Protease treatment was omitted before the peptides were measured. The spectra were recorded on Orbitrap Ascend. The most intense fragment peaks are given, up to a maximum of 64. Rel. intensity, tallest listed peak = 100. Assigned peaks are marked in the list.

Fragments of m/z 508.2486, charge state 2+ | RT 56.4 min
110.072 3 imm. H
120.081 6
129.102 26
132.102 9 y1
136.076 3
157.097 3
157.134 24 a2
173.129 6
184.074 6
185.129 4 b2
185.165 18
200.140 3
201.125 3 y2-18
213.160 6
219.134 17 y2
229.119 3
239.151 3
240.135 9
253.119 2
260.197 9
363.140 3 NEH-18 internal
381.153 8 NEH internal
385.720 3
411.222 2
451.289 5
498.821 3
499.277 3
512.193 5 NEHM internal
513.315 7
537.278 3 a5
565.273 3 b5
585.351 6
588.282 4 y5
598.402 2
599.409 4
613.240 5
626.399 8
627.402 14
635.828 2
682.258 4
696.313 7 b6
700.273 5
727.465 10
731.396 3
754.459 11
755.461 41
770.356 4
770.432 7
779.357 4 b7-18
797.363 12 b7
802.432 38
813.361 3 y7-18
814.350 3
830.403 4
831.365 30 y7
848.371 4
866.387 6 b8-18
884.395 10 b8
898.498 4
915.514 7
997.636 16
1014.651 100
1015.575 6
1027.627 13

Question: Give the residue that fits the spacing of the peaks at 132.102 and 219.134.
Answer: The spacing comes out at 87.032. That corresponds to serine (S), residue mass 87.032.

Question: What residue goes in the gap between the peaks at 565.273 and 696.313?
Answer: The distance between the peaks is 131.040, which fits the residue mass of methionine (M), 131.040.

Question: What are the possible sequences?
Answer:
* ALNEHMTSL (very high)